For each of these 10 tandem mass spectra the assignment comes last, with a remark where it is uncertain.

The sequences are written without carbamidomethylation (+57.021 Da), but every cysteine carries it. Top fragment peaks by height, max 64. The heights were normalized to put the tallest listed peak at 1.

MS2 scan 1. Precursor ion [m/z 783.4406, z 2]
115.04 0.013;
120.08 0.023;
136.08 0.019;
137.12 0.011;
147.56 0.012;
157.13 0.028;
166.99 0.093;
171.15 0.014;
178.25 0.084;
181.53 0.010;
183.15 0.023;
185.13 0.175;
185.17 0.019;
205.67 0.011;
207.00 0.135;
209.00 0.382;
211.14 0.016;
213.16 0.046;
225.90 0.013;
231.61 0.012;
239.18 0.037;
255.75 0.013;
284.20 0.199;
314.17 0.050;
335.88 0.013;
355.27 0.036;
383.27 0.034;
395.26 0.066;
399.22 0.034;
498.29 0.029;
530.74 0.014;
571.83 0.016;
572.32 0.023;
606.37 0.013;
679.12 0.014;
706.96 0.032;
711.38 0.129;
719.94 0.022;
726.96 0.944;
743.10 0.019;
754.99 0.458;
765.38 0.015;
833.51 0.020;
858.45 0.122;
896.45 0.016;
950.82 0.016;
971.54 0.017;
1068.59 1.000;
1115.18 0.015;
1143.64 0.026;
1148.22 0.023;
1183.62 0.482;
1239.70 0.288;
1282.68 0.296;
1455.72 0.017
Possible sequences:
#1 LAVVDPLFGMQPIR(+10.01) (near certain, 99%)
Chemical formula: C66[13C]6H118N14[15N]4O18S | Error: -0.5 ppm | Source protein: Asparagine synthetase [glutamine-hydrolyzing] (ASNS, P08243) | Measured neutral mass: 1564.867 Da
Peak annotations: immonium F 120.08; a2 157.13; int(PL-CO) 183.15; b2 185.13; int(PL) 211.14; b3 284.20; int(VVD) 314.17; a4 355.27; b4 383.27; y3 395.26; b5 498.29; y6 711.38; y7 858.45; y8 971.54; y9 1068.59; y10 1183.62; y11 1282.68

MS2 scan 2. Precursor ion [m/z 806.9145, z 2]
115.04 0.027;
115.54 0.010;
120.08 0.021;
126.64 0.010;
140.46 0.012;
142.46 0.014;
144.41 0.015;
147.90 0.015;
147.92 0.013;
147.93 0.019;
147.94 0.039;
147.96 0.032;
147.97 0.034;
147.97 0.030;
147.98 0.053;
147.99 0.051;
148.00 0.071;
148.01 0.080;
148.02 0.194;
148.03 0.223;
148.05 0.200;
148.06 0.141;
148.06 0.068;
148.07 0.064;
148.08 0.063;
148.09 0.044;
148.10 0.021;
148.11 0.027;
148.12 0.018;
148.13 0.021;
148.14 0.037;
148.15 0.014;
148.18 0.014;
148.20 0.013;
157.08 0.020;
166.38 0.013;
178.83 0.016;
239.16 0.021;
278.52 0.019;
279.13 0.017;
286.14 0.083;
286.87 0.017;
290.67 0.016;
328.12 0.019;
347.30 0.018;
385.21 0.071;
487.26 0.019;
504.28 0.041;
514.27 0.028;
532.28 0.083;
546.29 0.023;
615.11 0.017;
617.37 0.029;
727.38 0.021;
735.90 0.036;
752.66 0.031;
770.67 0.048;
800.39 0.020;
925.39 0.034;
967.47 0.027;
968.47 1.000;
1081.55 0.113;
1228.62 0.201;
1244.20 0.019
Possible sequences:
#1 DLGVFIPAPMAQGMR(+10.01) (very likely, 85%)
#2 other (long shot, 15%)
Chemical formula: C65[13C]6H115N15[15N]4O19S2 | Error: +0.2 ppm | Source protein: Eukaryotic translation initiation factor 4 gamma 2 (EIF4G2, P78344) | Measured neutral mass: 1611.814 Da
Peak annotations: immonium F 120.08; b3 286.14; b4 385.21; a5 504.28; b5-H2O 514.27; b5 532.28; y9 968.47; y10 1081.55; y11 1228.62

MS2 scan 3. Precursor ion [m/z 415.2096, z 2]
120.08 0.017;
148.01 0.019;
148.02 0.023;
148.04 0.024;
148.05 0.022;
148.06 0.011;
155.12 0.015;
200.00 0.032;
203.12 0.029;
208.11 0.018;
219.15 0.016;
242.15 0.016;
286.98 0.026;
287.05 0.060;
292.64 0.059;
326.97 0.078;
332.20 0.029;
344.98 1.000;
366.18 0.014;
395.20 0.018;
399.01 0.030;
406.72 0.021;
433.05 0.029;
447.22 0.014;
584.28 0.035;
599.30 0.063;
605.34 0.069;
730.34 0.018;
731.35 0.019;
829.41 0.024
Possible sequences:
#1 VMLEDGR(+10.01) (likely, 65%)
#2 other (long shot, 35%)
Measured neutral mass: 828.405 Da
Peak annotations: a2 203.12; y2 242.15; y5 599.30; y6 730.34; precursor 829.41

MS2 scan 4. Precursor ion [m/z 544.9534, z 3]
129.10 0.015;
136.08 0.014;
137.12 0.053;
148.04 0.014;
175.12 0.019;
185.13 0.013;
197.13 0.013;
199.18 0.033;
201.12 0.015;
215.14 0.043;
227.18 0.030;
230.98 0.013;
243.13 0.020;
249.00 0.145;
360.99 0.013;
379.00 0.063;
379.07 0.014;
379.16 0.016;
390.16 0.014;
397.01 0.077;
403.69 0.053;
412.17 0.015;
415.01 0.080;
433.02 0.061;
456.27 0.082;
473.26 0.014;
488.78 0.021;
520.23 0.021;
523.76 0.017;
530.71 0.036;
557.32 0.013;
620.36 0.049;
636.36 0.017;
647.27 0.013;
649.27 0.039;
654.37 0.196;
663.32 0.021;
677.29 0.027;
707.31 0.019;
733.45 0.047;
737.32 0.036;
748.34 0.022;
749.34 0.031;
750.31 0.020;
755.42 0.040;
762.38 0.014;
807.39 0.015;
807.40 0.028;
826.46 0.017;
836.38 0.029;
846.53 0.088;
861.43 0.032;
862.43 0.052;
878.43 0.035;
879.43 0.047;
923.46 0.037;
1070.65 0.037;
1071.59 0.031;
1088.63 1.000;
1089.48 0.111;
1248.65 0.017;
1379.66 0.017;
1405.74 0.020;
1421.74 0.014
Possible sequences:
#1 VK(+8.01)DPTEEATPTPFGK(+8.01) (very likely, 90%)
Chemical formula: C60[13C]12H113N13[15N]4O25 | Error: +0.4 ppm | Source protein: Rab3 GTPase-activating protein non-catalytic subunit (RAB3GAP2, Q9H2M9) | Measured neutral mass: 1631.838 Da
Peak annotations: y1-H2O 137.12; y4 456.27; y5 557.32; y6-H2O 636.36; y6 654.37; y7 755.42; b7 807.40; y8 826.46; b8 878.43; y13-H2O 1379.66

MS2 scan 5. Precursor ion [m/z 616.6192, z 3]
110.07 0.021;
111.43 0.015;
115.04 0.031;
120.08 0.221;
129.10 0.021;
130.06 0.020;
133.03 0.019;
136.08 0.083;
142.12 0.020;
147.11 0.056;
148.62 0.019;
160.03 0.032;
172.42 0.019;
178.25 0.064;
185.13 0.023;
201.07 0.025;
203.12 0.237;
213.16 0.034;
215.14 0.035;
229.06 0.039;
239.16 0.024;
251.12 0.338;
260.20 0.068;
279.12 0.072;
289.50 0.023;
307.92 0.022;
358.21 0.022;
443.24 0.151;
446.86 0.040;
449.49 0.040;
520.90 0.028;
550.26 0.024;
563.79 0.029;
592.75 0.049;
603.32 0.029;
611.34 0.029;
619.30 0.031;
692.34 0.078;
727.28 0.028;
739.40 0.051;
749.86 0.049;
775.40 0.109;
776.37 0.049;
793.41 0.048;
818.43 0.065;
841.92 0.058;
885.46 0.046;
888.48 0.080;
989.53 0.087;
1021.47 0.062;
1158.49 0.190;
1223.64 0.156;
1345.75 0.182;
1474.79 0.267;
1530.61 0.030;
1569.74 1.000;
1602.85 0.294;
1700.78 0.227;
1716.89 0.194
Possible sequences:
#1 FMADCPHTIGVEFGTR(+10.01) (near certain, 99%)
Chemical formula: C74[13C]6H120N18[15N]4O24S2 | Error: -0.7 ppm | Source protein: Ras-related protein Rab-14 (RAB14, P61106) | Measured neutral mass: 1846.836 Da
Peak annotations: immonium H 110.07; immonium F 120.08; y1 185.13; int(TI) 215.14; a2 251.12; b2 279.12; y10++ 563.79; y11-H2O++ 603.32; y5 619.30; y12++ 692.34; y13++ 749.86; y7 775.40; y14-H2O++ 776.37; y8 888.48; y9 989.53; y11 1223.64; y14 1569.74; y15 1700.78

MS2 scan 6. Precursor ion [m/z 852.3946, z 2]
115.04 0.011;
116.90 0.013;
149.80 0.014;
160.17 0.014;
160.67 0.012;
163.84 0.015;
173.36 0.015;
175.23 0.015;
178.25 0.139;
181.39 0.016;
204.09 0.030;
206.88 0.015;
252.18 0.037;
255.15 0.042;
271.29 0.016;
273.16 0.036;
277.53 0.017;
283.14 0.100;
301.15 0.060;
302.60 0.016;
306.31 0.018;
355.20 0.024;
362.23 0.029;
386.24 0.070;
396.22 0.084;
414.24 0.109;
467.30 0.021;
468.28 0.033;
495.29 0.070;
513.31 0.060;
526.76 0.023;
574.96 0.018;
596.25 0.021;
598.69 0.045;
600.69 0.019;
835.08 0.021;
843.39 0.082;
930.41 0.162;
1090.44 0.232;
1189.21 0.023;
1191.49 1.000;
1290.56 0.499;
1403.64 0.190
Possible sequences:
#1 GGSVLVTCSTSCDQPK(+8.01) (very likely, 90%)
Chemical formula: C61[13C]6H114N18[15N]2O27S2 | Error: +0.0 ppm | Source protein: Intercellular adhesion molecule 1 (ICAM1, P05362) | Measured neutral mass: 1702.775 Da
Peak annotations: y2 252.18; a4 273.16; b4-H2O 283.14; b4 301.15; y3-H2O 362.23; a5 386.24; b5-H2O 396.22; b5 414.24; b6-H2O 495.29; b6 513.31; y10++ 596.25; y7 843.39; y8 930.41; y9 1090.44; y10 1191.49; y11 1290.56; y12 1403.64

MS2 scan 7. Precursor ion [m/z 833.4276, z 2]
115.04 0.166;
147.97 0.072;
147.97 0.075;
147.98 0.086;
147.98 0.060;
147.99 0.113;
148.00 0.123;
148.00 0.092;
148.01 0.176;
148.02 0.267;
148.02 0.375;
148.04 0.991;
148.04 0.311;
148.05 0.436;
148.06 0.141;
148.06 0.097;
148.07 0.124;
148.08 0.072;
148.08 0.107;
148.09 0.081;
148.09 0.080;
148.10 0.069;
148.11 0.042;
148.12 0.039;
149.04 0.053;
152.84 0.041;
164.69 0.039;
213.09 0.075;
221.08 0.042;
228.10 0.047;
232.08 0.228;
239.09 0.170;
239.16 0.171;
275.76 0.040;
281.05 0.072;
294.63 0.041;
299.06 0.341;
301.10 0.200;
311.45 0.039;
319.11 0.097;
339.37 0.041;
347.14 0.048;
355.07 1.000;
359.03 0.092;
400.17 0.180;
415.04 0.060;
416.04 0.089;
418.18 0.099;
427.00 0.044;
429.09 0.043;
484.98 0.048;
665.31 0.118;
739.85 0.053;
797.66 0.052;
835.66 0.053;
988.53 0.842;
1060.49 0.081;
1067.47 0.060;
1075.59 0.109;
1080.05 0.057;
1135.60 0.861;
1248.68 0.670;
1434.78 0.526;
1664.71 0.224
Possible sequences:
#1 ACSVIFPLIYSEMK(+8.01) (very likely, 90%)
Chemical formula: C70[13C]6H120N14[15N]2O21S2 | Error: +0.5 ppm | Source protein: Squalene monooxygenase (SQLE, Q14534) | Measured neutral mass: 1664.841 Da
Peak annotations: b2 232.08; b3-H2O 301.10; b3 319.11; int(CSV) 347.14; b4-H2O 400.17; b4 418.18; y5 665.31; y8 988.53; y9 1135.60; y10 1248.68; y12 1434.78

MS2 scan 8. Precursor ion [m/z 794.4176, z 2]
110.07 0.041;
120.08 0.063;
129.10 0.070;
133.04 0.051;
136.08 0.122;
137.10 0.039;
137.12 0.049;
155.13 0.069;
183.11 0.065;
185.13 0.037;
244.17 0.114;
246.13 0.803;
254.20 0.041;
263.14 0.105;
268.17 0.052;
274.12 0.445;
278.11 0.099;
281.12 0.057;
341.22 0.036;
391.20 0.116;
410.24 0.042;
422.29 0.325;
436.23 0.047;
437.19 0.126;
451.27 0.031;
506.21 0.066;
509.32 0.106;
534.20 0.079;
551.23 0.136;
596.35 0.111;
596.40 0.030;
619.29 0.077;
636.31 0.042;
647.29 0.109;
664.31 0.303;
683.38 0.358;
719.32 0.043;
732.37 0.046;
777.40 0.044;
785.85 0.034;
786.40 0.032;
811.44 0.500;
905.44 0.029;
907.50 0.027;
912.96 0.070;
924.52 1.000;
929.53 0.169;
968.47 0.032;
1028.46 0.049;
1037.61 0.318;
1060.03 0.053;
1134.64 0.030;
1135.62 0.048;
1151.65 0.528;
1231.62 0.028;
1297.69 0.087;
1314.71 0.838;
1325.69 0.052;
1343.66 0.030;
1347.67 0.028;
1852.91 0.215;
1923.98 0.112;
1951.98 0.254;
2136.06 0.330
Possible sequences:
#1 CIYNLLQSSSPAVK(+8.01) (near certain, 99%)
Chemical formula: C63[13C]6H114N16[15N]2O22S | Error: -0.7 ppm | Source protein: Coatomer subunit beta (COPB1, P53618) | Measured neutral mass: 1586.821 Da
Peak annotations: a1 133.04; immonium Y 136.08; y1-H2O 137.12; y1 155.13; a2 246.13; y2 254.20; int(PAV) 268.17; b2 274.12; int(YN) 278.11; int(NLL) 341.22; int(IYN) 391.20; y4 422.29; b3 437.19; y5 509.32; b4-NH3 534.20; b4 551.23; y6 596.35; a5 636.31; b5-NH3 647.29; b5 664.31; y7 683.38; b6 777.40; y8 811.44; y9-NH3 907.50; y9 924.52; y10 1037.61; y11 1151.65; y12-NH3 1297.69; y12 1314.71

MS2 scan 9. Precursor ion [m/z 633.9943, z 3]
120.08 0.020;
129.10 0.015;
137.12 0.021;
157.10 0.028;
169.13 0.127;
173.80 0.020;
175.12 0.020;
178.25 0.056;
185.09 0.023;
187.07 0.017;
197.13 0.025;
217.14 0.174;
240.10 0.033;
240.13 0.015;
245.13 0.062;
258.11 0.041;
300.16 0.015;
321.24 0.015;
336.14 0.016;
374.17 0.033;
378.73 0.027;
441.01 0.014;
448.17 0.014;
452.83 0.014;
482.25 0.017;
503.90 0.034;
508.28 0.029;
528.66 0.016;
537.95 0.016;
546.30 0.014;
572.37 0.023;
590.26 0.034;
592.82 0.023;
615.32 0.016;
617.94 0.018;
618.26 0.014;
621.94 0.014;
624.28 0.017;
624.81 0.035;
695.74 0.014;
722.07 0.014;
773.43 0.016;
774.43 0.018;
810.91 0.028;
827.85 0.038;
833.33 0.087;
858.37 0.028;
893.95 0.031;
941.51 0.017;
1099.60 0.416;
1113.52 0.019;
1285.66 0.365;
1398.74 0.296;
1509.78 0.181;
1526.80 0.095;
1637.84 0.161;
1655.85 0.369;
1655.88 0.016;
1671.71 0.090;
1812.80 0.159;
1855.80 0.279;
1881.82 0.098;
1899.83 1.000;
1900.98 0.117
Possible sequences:
#1 LMEQLGEPDLSDK(+8.01)DR(+10.01)K(+8.01) (near certain, 99%)
Chemical formula: C60[13C]18H132N14[15N]8O29S | Error: -0.4 ppm | Source protein: Acetyl-CoA carboxylase 2 (ACACB, O00763) | Measured neutral mass: 1898.961 Da
Peak annotations: y1-H2O 137.12; int(GE) 187.07; a2 217.14; int(EQ-H2O) 240.10; b2 245.13; int(EQ) 258.11; int(LGE) 300.16; y2 321.24; b3 374.17; y4 572.37; b5 615.32; y6 774.43; y15++ 893.95; y9 1099.60; y11 1285.66; y12 1398.74; y13-NH3 1509.78; y13 1526.80; y14-H2O 1637.84; y14 1655.85

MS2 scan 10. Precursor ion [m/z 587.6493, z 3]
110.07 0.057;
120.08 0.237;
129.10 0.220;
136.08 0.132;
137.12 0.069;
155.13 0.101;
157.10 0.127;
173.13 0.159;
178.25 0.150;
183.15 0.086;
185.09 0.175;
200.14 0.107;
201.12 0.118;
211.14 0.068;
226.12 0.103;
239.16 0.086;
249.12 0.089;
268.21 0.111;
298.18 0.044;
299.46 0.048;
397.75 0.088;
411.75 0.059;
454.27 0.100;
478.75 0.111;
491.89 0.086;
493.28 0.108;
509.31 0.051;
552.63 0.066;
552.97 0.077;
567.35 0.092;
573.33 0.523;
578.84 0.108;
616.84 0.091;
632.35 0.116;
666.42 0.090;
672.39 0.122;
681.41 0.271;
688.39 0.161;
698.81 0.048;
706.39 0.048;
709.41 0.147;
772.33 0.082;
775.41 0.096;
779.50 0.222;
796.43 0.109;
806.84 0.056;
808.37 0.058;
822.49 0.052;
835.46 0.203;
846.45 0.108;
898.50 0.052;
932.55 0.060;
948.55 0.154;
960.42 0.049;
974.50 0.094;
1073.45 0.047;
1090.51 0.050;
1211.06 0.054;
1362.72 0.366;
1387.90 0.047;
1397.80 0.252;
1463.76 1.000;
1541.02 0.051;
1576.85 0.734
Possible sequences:
#1 SPLTMDQIR(+10.01)PNTELK(+8.01) (toss-up, 60%)
#2 other (toss-up, 40%)
Measured neutral mass: 1759.926 Da
Peak annotations: y1-H2O 137.12; y1 155.13; a2 157.10; b2 185.09; y2 268.21; b3 298.18; y11 1362.72; y12 1463.76; y13 1576.85

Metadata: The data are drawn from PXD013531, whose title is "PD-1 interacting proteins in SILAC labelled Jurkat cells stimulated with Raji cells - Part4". Sample from Homo sapiens. The study identifies proteins that interact with PD-1 in Jurkat T cells expressing Twin-Strep-tagged PD-1 after contact with SILAC heavy-labelled Raji B cells, expressing or lacking PD-L1, that present the superantigen SEE. Cells were analysed before stimulation and after 2 min of stimulation, in three independent replicates. Jurkat-PD-1-OST cells mixed with SILAC heavy (Lys8/Arg10) Raji cells plus SEE, lysed in n-dodecyl-β-maltoside, Strep-Tactin affinity purification, trypsin digestion; Orbitrap Fusion Lumos HCD data-dependent acquisition. For digestion, trypsin was used. Acquisition was done on Orbitrap Fusion Lumos. Fragment peaks have been charge-reduced to 1+ wherever their charge could be determined.